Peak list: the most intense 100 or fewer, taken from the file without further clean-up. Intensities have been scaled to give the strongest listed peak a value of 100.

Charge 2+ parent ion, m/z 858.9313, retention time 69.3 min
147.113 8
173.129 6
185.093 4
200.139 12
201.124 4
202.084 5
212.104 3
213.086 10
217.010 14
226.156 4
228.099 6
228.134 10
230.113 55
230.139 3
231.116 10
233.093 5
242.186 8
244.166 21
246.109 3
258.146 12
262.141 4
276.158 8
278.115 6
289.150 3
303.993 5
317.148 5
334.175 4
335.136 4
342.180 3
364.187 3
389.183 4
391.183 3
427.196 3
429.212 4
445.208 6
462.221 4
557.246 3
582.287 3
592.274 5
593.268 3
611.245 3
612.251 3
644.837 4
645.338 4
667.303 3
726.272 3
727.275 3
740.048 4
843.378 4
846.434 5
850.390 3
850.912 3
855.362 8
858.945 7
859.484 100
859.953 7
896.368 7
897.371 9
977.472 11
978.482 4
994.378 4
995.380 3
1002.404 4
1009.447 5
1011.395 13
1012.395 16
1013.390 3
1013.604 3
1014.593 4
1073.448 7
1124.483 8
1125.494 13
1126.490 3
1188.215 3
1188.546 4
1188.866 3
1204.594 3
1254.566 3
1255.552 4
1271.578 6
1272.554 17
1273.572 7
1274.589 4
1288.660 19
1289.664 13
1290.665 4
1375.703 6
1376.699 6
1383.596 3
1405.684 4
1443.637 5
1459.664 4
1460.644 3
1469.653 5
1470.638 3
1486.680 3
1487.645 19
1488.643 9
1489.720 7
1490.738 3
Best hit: NLNSPTLMEDNVITR
Certainty: very high
Close rivals: none in contention
Modified residues: none | Chemical formula: C71H121N21O26S | Calculated monoisotopic mass: 1715.8512 Da | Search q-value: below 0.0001 | From protein: Phosphatidylinositol glycan anchor biosynthesis class G (PIGG, A0AAF6DLK5) | Position in protein: 134-148 | Taxon: Bos taurus
Ion assignments:
y11+ 1288.660
y11+ isotope 1289.664
a2+ 200.139
y8+ 977.472
b2+ 228.134
y13+ 1489.720
y12+ 1375.703
y12+ isotope 1376.699
y7+ 846.434
y11++ isotope 645.338
y11++ 644.837
b4+ 429.212
y11+ 2nd isotope 1290.665
y8+ isotope 978.482
b3+ 342.180
Probably mixed in: TVYLVHNFTESGGVAM(ox)GMYNQDK (3+, m/z 859.73): y1+ 147.113, b2+ 201.124, y2+ 262.141, b3+ 364.187, y5+ 667.303, y8+ 1002.404, y9+ 1073.448, b13+ 1405.684

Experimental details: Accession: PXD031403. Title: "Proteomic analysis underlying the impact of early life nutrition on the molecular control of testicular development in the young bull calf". The biological source of the sample is Bos taurus. Sample conditions: material: testes parenchyma. The sample was digested using trypsin. The instrument in this experiment was Q Exactive; ions were fragmented by HCD.